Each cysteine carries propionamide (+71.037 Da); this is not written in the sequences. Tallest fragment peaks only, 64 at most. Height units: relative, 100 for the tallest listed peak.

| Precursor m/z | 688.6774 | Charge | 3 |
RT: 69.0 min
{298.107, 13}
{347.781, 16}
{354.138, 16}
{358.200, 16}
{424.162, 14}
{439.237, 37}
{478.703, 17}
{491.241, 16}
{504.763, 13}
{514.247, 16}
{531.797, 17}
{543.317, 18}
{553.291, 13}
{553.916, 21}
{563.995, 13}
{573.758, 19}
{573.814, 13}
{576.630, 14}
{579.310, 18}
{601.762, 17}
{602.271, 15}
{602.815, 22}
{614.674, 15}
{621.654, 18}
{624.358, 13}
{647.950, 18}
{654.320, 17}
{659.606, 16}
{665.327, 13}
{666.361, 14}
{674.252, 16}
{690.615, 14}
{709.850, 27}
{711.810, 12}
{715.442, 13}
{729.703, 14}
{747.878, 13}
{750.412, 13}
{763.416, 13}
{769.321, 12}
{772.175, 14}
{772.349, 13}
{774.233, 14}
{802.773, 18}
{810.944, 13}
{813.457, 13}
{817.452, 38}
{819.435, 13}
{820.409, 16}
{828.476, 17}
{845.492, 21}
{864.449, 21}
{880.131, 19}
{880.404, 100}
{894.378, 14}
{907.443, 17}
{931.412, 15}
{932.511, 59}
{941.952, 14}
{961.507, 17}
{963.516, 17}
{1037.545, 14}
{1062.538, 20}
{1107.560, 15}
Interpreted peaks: 491.241 is y5+, 654.320 is y6+ +Y, 880.404 is y8+ +PE, 514.247 is y9++ +F, 439.237 is b4+, 750.412 is b7+ +PLT, 1037.545 is b9+ +IC, 845.492 is b8-H2O+
Likeliest peptide: ITHSPLTICFPEYTGAN(+0.98)K (likely, 65%)
Measured neutral mass: 2063.010 Da

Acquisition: The sample originates from Homo sapiens. Conditions of this sample: material: cerebral cortex; clinical group: Alzheimer disease; extract: sarkosyl-insoluble fraction. Protease used: trypsin. MS used: timsTOF Pro.